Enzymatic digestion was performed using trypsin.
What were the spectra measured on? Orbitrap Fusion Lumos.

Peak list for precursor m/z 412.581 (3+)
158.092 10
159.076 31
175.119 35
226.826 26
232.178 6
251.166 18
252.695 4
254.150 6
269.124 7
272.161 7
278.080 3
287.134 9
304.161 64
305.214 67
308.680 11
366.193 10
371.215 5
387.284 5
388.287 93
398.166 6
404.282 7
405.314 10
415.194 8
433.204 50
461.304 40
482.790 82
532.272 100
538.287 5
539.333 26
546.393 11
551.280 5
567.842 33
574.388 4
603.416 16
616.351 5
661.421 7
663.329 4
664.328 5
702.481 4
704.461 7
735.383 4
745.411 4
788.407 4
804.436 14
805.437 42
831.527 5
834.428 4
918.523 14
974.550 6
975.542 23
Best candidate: TGLK(tmtpro)VEER - 99%
Modifications: a TMTpro tag on K4
Share of listed intensity explained: 59%
Bonds covered: 7 of 7
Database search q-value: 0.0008
Peak identities:
158.092 10 y_1-NH3
159.076 31 b_2
175.119 35 y_1
226.826 26 ?
232.178 6 ?
251.166 18 ?
252.695 4 ?
254.150 6 b_3-H2O
269.124 7 ?
272.161 7 b_3
278.080 3 ?
287.134 9 y_2-NH3
304.161 64 y_2
305.214 67 intact tag
308.680 11 ?
366.193 10 ?
371.215 5 ?
387.284 5 ?
388.287 93 ?
398.166 6 ?
404.282 7 ?
405.314 10 ?
415.194 8 y_3-H2O
433.204 50 y_3
461.304 40 ?
482.790 82 y_5++
532.272 100 y_4
538.287 5 ?
539.333 26 y_6++
546.393 11 int. LK(tmtpro)
551.280 5 ?
567.842 33 y_7++
574.388 4 ?
603.416 16 int. GLK(tmtpro)
616.351 5 ?
661.421 7 int. K(tmtpro)VE
663.329 4 ?
664.328 5 ?
702.481 4 int. GLK(tmtpro)V
704.461 7 b_4
735.383 4 ?
745.411 4 ?
788.407 4 ?
804.436 14 ?
805.437 42 ?
831.527 5 ?
834.428 4 ?
918.523 14 ?
974.550 6 ?
975.542 23 ?